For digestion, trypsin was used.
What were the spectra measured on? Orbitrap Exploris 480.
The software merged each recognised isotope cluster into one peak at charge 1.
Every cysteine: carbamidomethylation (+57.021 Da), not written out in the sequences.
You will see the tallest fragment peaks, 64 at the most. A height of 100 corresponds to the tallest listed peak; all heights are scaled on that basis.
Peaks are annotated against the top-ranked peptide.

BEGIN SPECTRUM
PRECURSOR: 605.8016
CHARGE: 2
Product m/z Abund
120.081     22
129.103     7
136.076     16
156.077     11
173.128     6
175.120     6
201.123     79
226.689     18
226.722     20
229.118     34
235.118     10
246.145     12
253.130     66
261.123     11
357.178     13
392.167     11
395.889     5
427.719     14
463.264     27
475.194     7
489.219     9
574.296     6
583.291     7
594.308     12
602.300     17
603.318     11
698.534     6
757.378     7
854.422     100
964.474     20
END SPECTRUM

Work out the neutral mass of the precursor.
That works out to 1209.589 Da: (m/z − 1.00728) × 2.

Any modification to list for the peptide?
None to report.

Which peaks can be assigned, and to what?
156.08 is y1 +H; 253.13 is y2 +P; 463.26 is y4 +PI; 594.31 is y5 +M; 757.38 is y6 +Y; 854.42 is y7 +P; 427.72 is y7 2+; 229.12 is b2 +DL; 357.18 is b3 +Q; 235.12 is y2-H2O; 201.12 is a2; 261.12 is PY internal; 392.17 is PYM internal; 489.22 is PYMP internal; 602.30 is PYMPI internal; 136.08 is immonium Y

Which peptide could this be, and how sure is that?
* DLQPYMPIPH (99%)